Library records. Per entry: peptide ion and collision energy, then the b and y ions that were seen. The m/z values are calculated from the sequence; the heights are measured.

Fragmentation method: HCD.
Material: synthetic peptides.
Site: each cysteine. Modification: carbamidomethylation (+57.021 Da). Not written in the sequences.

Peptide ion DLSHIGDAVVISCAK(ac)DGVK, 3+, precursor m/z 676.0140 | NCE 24
    147.113 15.0 "y1"
    246.181 3.0 "y2"
    303.203 3.0 "y3"
    410.205 11.0 "y7++"
    418.230 5.0 "y4"
    453.721 27.0 "y8++"
    454.727 13.0 "b9++"
    504.261 24.0 "b10++"
    510.263 22.0 "y9++"
    560.803 11.0 "b11++"
    566.293 5.0 "b5"
    588.335 16.0 "y5"
    604.320 4.0 "b12++"
    609.332 9.0 "y11++"
    659.372 30.0 "y6"
    809.379 26.0 "b8"
    819.403 37.0 "y7"
    906.435 100.0 "y8"
    908.447 77.0 "b9"
    1007.516 83.0 "b10"
    1019.519 40.0 "y9"
    1118.587 10.0 "y10"
    1120.600 14.0 "b11"

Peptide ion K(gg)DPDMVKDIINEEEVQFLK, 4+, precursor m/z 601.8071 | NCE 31
    147.113 47.0 "y1"
    260.197 22.0 "y2"
    268.166 6.0 "y4++"
    317.700 5.0 "y5++"
    358.172 58.0 "b2"
    407.265 31.0 "y3"
    522.245 27.0 "b8++"
    535.324 48.0 "y4"
    570.252 14.0 "b4"
    578.787 74.0 "b9++"
    634.392 63.0 "y5"
    635.329 34.0 "b10++"
    692.350 39.0 "b11++"
    701.292 24.0 "b5"
    756.872 30.0 "b12++"
    763.435 100.0 "y6"
    800.361 26.0 "b6"
    821.393 18.0 "b13++"
    885.914 18.0 "b14++"
    892.477 45.0 "y7"
    999.478 7.0 "b16++"
    1021.520 15.0 "y8"
    1043.483 8.0 "b8"
    1156.567 10.0 "b9"

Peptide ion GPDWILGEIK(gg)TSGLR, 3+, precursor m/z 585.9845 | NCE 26
    155.081 16.0 "b2"
    175.119 8.0 "y1"
    270.108 29.0 "b3"
    345.224 17.0 "y3"
    388.225 39.0 "y6++"
    432.257 32.0 "y4"
    444.767 58.0 "y7++"
    456.188 25.0 "b4"
    509.288 7.0 "y8++"
    533.304 90.0 "y5"
    537.799 64.0 "y9++"
    569.272 32.0 "b5"
    594.341 100.0 "y10++"
    650.883 66.0 "y11++"
    682.356 27.0 "b6"
    743.922 30.0 "y12++"
    775.442 36.0 "y6"
    801.436 47.0 "y13++"
    868.420 23.0 "b8"
    888.526 13.0 "y7"
    981.504 22.0 "b9"
    1074.590 18.0 "y9"
    1187.674 6.0 "y10"

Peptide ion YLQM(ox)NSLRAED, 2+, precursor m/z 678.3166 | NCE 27
    134.045 6.0 "y1"
    263.087 4.0 "y2"
    277.155 43.0 "b2"
    334.124 10.0 "y3"
    405.213 26.0 "b3"
    476.214 2.0 "y8++"
    490.226 38.0 "y4"
    511.758 16.0 "b8++"
    540.243 100.0 "y9++"
    547.277 21.0 "b9++"
    552.249 11.0 "b4"
    596.785 29.0 "y10++"
    603.310 25.0 "y5"
    611.798 46.0 "b10++"
    666.292 5.0 "b5"
    690.342 27.0 "y6"
    753.324 4.0 "b6"
    804.385 41.0 "y7"
    866.408 3.0 "b7"
    951.420 64.0 "y8"
    1022.509 11.0 "b8"
    1079.479 58.0 "y9"
    1093.546 7.0 "b9"
    1192.563 7.0 "y10"

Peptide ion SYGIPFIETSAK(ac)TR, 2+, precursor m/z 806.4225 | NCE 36
    175.119 5.0 "y1"
    251.103 34.0 "b2"
    276.167 2.0 "y2"
    308.124 57.0 "b3"
    421.208 1.0 "b4"
    446.272 2.0 "y3"
    517.309 3.0 "y4"
    596.322 2.0 "y10++"
    604.341 7.0 "y5"
    705.389 20.0 "y6"
    834.432 24.0 "y7"
    947.516 24.0 "y8"
    1094.584 12.0 "y9"
    1191.637 100.0 "y10"
    1361.742 2.0 "y12"

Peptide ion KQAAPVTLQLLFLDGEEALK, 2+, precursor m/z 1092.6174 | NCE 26
    147.113 7.0 "y1"
    257.161 10.0 "b2"
    260.197 8.0 "y2"
    328.198 16.0 "b3"
    331.234 13.0 "y3"
    399.235 100.0 "b4"
    460.277 11.0 "y4"
    496.288 3.0 "b5"
    595.356 24.0 "b6"
    646.341 63.0 "y6"
    696.404 10.0 "b7"
    761.368 18.0 "y7"
    809.488 25.0 "b8"
    862.983 6.0 "b16++"
    874.452 23.0 "y8"
    893.503 17.0 "y16++"
    929.022 6.0 "y17++"
    937.547 16.0 "b9"
    963.023 15.0 "b18++"
    1019.565 19.0 "b19++"
    1021.520 38.0 "y9"
    1028.570 33.0 "y19++"
    1050.631 19.0 "b10"
    1134.604 22.0 "y10"
    1163.715 23.0 "b11"
    1247.688 15.0 "y11"
    1310.783 13.0 "b12"
    1375.747 18.0 "y12"
    1423.867 11.0 "b13"
    1488.831 12.0 "y13"
    1538.894 20.0 "b14"
    1589.879 17.0 "y14"
    1786.000 40.0 "y16"
    1928.074 6.0 "y18"

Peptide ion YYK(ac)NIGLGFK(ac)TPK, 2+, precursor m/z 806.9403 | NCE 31
    147.113 6.0 "y1"
    244.166 33.0 "y2"
    327.134 10.0 "b2"
    345.213 21.0 "y3"
    391.198 3.0 "b6++"
    476.250 5.0 "b8++"
    497.239 51.0 "b3"
    515.319 10.0 "y4"
    611.282 16.0 "b4"
    643.877 3.0 "y11++"
    662.387 9.0 "y5"
    719.409 37.0 "y6"
    724.366 8.0 "b5"
    781.388 1.0 "b6"
    832.493 15.0 "y7"
    889.514 100.0 "y8"
    1002.598 30.0 "y9"
    1116.641 41.0 "y10"
    1286.747 17.0 "y11"